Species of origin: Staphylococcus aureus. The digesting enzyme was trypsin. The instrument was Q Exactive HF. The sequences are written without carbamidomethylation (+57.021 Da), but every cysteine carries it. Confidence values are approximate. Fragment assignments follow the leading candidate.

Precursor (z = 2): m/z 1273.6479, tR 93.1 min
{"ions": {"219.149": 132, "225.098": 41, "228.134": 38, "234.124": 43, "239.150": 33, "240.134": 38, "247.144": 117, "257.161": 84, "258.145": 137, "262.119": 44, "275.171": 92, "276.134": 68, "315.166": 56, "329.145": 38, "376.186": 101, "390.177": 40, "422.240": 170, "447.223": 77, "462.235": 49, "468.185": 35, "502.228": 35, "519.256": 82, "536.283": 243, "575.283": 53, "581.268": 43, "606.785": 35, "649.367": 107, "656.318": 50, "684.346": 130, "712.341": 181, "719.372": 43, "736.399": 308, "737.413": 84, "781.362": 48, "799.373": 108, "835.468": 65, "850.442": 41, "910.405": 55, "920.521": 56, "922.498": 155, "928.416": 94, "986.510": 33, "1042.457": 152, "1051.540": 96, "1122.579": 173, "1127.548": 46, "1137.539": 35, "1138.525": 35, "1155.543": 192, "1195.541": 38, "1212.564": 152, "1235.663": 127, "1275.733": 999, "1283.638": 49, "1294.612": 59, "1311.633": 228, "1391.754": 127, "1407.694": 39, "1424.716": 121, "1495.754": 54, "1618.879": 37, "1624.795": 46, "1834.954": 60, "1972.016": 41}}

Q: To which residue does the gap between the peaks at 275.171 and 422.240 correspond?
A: The residue matching the gap of 147.069 is phenylalanine (F), residue mass 147.068.

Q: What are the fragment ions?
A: 736.399 y6; 536.283 y4; 1311.633 b12; 1155.543 b10; 712.341 b6; 1122.579 y10; 422.240 y3; 922.498 y8; 1212.564 b11; 1042.457 b9; 258.145 y2-NH3; 219.149 a2; 684.346 a6; 1391.754 y13; 1235.663 y11; 1424.716 b13; 247.144 b2; 799.373 b7; 649.367 y5; 376.186 b3; 1051.540 y9; 928.416 b8; 275.171 y2; 257.161 y2-H2O; 519.256 y4-NH3; 447.223 b4; 276.134 internal-FQ; 835.468 y7; 1834.954 y17; 1294.612 b12-NH3; 315.166 internal-SLN; 910.405 b8-H2O; 1495.754 b14; 575.283 b5; 656.318 b12 2+; 462.235 internal-SLNF; 1283.638 a12; 781.362 b7-H2O; 1127.548 a10; 1624.795 b15; 262.119 internal-NF; 234.124 internal-NF-CO; 719.372 y6-NH3; 225.098 internal-HS; 1972.016 y18; 390.177 internal-NFQ; 1407.694 b13-NH3; 228.134 internal-NL; 329.145 internal-EAQ; 1195.541 b11-NH3; 1618.879 y15; 606.785 b11 2+; 468.185 internal-HSEN; 1138.525 b10-NH3; 1137.539 b10-H2O; 986.510 y18 2+

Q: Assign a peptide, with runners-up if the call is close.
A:
  FVEAQHSENLGVIAESVSLNFQK (0.99)

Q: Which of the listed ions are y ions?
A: y2, y3, y4, y5, y6, y7, y8, y9, y10, y11, y13, y15, y17 and y18.